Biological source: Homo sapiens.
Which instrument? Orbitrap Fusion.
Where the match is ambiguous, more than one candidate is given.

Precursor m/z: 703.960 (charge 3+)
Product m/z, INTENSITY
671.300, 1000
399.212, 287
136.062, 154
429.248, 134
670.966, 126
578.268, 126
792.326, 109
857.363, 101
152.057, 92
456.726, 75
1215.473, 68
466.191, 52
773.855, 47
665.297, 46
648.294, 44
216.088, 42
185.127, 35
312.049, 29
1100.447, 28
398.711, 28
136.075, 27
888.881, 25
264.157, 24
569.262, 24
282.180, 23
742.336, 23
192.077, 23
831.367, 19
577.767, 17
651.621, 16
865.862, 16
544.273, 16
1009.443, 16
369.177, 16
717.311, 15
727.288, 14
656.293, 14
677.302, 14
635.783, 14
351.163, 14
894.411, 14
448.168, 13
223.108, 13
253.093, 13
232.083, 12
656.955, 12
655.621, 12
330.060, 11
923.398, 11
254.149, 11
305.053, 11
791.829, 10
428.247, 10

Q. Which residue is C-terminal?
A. Arginine, i.e. R.

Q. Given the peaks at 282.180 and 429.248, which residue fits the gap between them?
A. Taking the difference yields 147.068, in agreement with phenylalanine (F), residue mass 147.068.

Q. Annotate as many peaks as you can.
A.
y1	185.127
y2	282.180
y3	429.248
y4	544.273
y6^2	399.212
y7^2	456.726
y9^2	578.268
y10^2	635.783
y11^2	717.311
y12^2	773.855
y13^2	831.367
y14^2	888.881
y15^3	648.294
y9-H2O^2	569.262
b3-H3PO4	351.163
b4-H3PO4	466.191
b6-H3PO4	742.336
b7-H3PO4	857.363
b9-H3PO4	1100.447
b10-H3PO4	1215.473
b13-H3PO4^2	792.326
b14-H3PO4^2	865.862
prec-H3PO4^3	671.300
internal-SR(+10.01)	254.149
internal-DSR(+10.01)	369.177
immonium Y	136.075

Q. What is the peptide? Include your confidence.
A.
1) S(+79.97)R(+10.01)DDLYDQDDSR(+10.01)DFPR(+10.01) - confident